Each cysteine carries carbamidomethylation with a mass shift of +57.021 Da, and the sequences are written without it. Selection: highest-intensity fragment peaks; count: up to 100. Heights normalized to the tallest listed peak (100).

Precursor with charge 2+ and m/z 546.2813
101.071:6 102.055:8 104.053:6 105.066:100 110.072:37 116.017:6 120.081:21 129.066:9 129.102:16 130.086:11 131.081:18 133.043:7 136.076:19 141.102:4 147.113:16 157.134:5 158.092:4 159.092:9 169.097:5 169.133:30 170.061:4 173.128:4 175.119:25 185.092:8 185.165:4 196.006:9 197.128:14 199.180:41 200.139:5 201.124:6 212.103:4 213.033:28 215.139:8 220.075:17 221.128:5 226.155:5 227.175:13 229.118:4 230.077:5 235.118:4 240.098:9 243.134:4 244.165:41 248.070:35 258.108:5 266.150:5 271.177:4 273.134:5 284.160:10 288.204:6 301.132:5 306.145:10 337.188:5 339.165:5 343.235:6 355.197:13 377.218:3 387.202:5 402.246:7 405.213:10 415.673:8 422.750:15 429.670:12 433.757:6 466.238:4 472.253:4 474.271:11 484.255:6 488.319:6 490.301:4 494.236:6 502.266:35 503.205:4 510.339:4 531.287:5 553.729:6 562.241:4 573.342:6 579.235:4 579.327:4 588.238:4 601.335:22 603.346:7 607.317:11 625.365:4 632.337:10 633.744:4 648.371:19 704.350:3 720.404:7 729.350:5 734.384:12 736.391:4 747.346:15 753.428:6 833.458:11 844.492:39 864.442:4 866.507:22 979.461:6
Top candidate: SCPVSAFVPK
Confidence in the match: firm
Matched intensity: 32%
Bond coverage: 6 of 9
Taxon: Homo sapiens
Fragment ions:
120.081,Imm-F
129.102,y1-H2O
130.086,y1-NH3
133.043,Imm-C(cam)
147.113,y1
220.075,a2
226.155,y2-H2O
244.165,y2
248.070,b2
266.150,PVS-H2O internal
284.160,PVS internal
306.145,SAF internal
343.235,y3
355.197,PVSA internal
405.213,VSAF internal
422.750,y8++
490.301,y4
502.266,PVSAF internal
601.335,PVSAFV internal
648.371,y6
844.492,y8

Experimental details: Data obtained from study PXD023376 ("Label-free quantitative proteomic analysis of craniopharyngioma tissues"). The sample derives from Homo sapiens. Sample details: material: tumor tissue; clinical group: adamantinomatous craniopharyngioma. Proteins were proteolysed with trypsin. Run on Q Exactive Plus, fragmented with HCD.